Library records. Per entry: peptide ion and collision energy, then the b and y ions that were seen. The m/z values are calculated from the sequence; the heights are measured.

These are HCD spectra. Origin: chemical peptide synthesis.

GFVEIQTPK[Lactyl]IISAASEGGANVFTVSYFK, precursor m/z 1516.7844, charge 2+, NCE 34
(1734.833 362) (y17)
(1289.652 404) (y12)
(891.461 375) (y7)
(744.393 254) (y6)
(643.345 361) (y5)
(544.277 576) (y4)
(433.208 999) (b4)
(304.166 544) (b3)
(294.181 397) (y2)
(205.097 421) (b2)
(147.113 268) (y1)

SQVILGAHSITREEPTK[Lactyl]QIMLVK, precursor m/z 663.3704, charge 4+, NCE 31
(1521.802 6) (b14)
(1146.604 15) (b20^2+)
(1129.665 26) (y9)
(1112.112 176) (y19^2+)
(1055.570 205) (y18^2+)
(1027.059 14) (y17^2+)
(1024.542 32) (b18^2+)
(991.541 198) (y16^2+)
(960.513 75) (b17^2+)
(923.011 247) (y15^2+)
(893.484 29) (b9)
(822.953 42) (y13^2+)
(812.461 268) (y21^3+)
(779.438 97) (y20^3+)
(741.744 228) (y19^3+)
(704.049 116) (y18^3+)
(661.363 43) (y16^3+)
(603.390 34) (y5)
(598.356 15) (b6)
(565.336 60) (y9^2+)
(554.311 94) (b11^2+)
(490.306 83) (y4)
(428.250 21) (b4)
(359.265 25) (y3)
(315.166 193) (b3)
(246.181 258) (y2)
(216.098 999) (b2)
(147.113 442) (y1)

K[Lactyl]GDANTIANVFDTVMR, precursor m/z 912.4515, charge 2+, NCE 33
(957.464 115) (b9)
(506.276 690) (y4)
(444.209 106) (b4)
(405.228 668) (y3)
(373.172 79) (b3)
(306.159 999) (y2)
(258.145 69) (b2)
(175.119 824) (y1)

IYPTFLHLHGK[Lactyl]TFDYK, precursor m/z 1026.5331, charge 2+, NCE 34
(1775.911 280) (y14)
(1577.811 214) (y12)
(1430.743 329) (y11)
(1317.659 522) (y10)
(1180.600 468) (y9)
(1067.516 999) (y8)
(985.551 293) (b8)
(930.457 787) (y7)
(888.459 589) (y14^2+)
(659.333 191) (y10^2+)
(425.203 249) (y3)
(310.176 861) (y2)
(277.155 259) (b2)
(147.113 578) (y1)

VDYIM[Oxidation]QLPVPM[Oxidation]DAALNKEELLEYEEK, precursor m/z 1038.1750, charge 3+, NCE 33
(1678.853 234) (y14)
(1423.695 413) (y11)
(1309.652 443) (y10)
(1181.557 227) (y9)
(1052.515 269) (y8)
(1019.488 999) (y17^2+)
(879.428 215) (b7)
(810.388 320) (y6)
(766.344 276) (b6)
(697.304 379) (y5)
(568.261 633) (y4)
(491.250 258) (b4)
(378.166 771) (b3)
(276.155 568) (y2)
(215.103 439) (b2)
(147.113 784) (y1)

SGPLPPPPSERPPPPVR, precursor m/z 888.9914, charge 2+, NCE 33
(1602.864 160) (b16)
(1422.785 230) (y13)
(1406.743 135) (b14)
(1325.732 198) (y12)
(1309.690 127) (b13)
(1228.680 96) (y11)
(1212.637 93) (b12)
(1131.627 24) (y10)
(1115.584 164) (b11)
(959.483 38) (b10)
(947.542 19) (y8)
(818.500 83) (y7)
(816.965 44) (y15^2+)
(711.896 999) (y13^2+)
(703.875 350) (b14^2+)
(663.370 73) (y12^2+)
(662.398 315) (y6)
(655.349 82) (b13^2+)
(614.844 59) (y11^2+)
(606.822 57) (b12^2+)
(549.303 32) (b6)
(452.250 145) (b5)
(355.198 86) (b4)
(242.114 348) (b3)
(175.119 382) (y1)

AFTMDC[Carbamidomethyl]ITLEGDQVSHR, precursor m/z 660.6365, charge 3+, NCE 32
(1529.701 69) (y13)
(1414.674 15) (y12)
(1254.644 61) (y11)
(1141.560 540) (y10)
(1040.512 328) (y9)
(927.428 520) (y8)
(881.398 158) (y15^2+)
(830.875 154) (y14^2+)
(798.385 999) (y7)
(765.354 91) (y13^2+)
(741.364 7) (y6)
(626.337 298) (y5)
(571.283 186) (y10^2+)
(566.228 54) (b5)
(520.760 56) (y9^2+)
(498.278 131) (y4)
(451.201 63) (b4)
(399.696 147) (y7^2+)
(399.210 436) (y3)
(371.186 360) (y6^2+)
(320.160 836) (b3)
(312.178 148) (y2)
(219.113 438) (b2)
(200.109 20) (y3^2+)
(175.119 736) (y1)

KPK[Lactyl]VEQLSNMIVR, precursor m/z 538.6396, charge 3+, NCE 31
(1096.600 57) (b9)
(982.557 14) (b8)
(960.530 17) (y8)
(895.525 76) (b7)
(832.471 159) (y7)
(782.441 603) (b6)
(720.400 300) (b12^2+)
(719.387 977) (y6)
(654.382 321) (b5)
(632.355 584) (y5)
(614.324 25) (b10^2+)
(525.340 329) (b4)
(518.312 198) (y4)
(491.782 86) (b8^2+)
(480.768 8) (y8^2+)
(448.266 49) (b7^2+)
(426.271 193) (b3)
(391.724 71) (b6^2+)
(387.271 351) (y3)
(360.197 112) (y6^2+)
(327.695 145) (b5^2+)
(274.187 347) (y2)
(263.173 11) (b4^2+)
(259.660 24) (y4^2+)
(226.155 160) (b2)
(194.139 21) (y3^2+)
(175.119 999) (y1)

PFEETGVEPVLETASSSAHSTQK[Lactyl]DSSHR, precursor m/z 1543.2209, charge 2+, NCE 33
(1586.758 790) (b15)
(1499.683 999) (y13)
(312.178 11) (y2)
(175.119 92) (y1)

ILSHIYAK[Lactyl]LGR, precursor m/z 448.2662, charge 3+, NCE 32
(1029.584 52) (y8)
(998.567 24) (b8)
(892.525 329) (y7)
(798.451 92) (b7)
(779.441 669) (y6)
(727.414 108) (b6)
(616.378 430) (y5)
(615.354 401) (y10^2+)
(564.350 230) (b5)
(558.812 320) (y9^2+)
(545.341 200) (y4)
(515.296 192) (y8^2+)
(451.266 153) (b4)
(364.211 21) (b6^2+)
(345.224 483) (y3)
(314.207 17) (b3)
(308.692 15) (y5^2+)
(282.679 23) (b5^2+)
(273.174 20) (y4^2+)
(232.140 166) (y2)
(227.175 44) (b2)
(226.137 12) (b4^2+)
(175.119 999) (y1)

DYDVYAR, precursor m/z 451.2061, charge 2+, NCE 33
(786.378 15) (y6)
(623.315 999) (y5)
(508.288 508) (y4)
(409.219 357) (y3)
(394.124 119) (b3)
(279.098 174) (b2)
(246.156 131) (y2)
(175.119 319) (y1)

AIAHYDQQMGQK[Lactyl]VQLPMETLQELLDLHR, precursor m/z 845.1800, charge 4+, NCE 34
(1835.968 37) (y15)
(1783.880 24) (b15)
(1707.910 77) (y14)
(1670.796 26) (b14)
(1594.826 970) (y13)
(1542.737 62) (b13)
(1497.773 155) (y12)
(1443.669 119) (b12)
(1366.733 270) (y11)
(1243.552 598) (b11)
(1237.690 440) (y10)
(1136.642 361) (y9)
(1115.494 224) (b10)
(1068.080 25) (y17^2+)
(1058.472 333) (b9)
(1023.558 655) (y8)
(968.022 64) (y16^2+)
(941.477 25) (y23^3+)
(927.432 751) (b8)
(918.488 53) (y15^2+)
(895.500 460) (y7)
(892.443 32) (b15^2+)
(854.459 248) (y14^2+)
(828.407 27) (b21^3+)
(799.373 287) (b7)
(797.917 999) (y13^2+)
(771.872 45) (b13^2+)
(766.457 389) (y6)
(749.390 54) (y12^2+)
(722.338 337) (b12^2+)
(683.870 39) (y11^2+)
(671.315 229) (b6)
(653.373 380) (y5)
(622.280 16) (b11^2+)
(619.349 44) (y10^2+)
(558.251 53) (b10^2+)
(556.288 197) (b5)
(540.289 415) (y4)
(529.740 48) (b9^2+)
(512.283 46) (y8^2+)
(464.220 142) (b8^2+)
(425.262 466) (y3)
(400.190 134) (b7^2+)
(393.224 173) (b4)
(312.178 230) (y2)
(185.128 80) (b2)
(175.119 322) (y1)